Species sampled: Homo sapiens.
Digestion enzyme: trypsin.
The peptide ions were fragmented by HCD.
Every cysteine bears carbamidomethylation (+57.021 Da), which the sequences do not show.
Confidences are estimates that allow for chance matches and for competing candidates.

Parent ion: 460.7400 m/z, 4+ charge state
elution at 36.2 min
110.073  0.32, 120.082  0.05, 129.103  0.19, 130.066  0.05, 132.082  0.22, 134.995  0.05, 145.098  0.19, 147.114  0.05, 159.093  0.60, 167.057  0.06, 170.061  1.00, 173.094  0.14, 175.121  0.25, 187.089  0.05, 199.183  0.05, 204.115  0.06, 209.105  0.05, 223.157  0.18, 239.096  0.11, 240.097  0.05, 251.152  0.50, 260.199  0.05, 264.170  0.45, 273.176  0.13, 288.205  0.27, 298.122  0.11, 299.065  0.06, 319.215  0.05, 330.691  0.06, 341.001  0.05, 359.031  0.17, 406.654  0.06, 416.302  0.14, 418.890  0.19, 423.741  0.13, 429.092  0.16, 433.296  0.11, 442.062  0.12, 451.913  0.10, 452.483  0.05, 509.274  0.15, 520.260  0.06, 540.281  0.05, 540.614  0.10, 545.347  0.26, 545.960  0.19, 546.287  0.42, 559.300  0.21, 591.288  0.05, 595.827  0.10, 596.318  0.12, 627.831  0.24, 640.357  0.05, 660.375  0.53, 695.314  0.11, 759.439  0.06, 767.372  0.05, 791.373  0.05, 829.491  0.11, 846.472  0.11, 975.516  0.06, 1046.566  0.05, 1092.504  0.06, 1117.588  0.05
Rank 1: WQATVHAAESVDEKLR, probable
Modifications: none
Calculated monoisotopic mass: 1838.9275 Da
Error: +1.8 ppm
Cleavages seen: 13 of 15
Protein match: Large ribosomal subunit protein mL65 (MRPS30, Q9NP92)
Location: 66-81
Species: Homo sapiens
Neutral mass: 1838.931 Da
Order taken from the database: W1-Q2, A3-T4
Peak assignments: 110.07 [imm H], 145.10 [int(AT-CO)], 159.09 [imm W], 173.09 [int(AT)], 175.12 [y1], 209.11 [int(HA)], 264.17 [y4-H2O++], 273.18 [y4++], 288.21 [y2], 298.12 [b2-NH3], 330.69 [y5++], 416.30 [y3], 418.89 [y11+++], 423.74 [y7++], 451.91 [y12+++], 509.27 [y14+++], 545.35 [y4], 559.30 [y10++], 627.83 [y11++], 660.38 [y5], 759.44 [y6], 846.47 [y7], 975.52 [y8], 1046.57 [y9], 1117.59 [y10]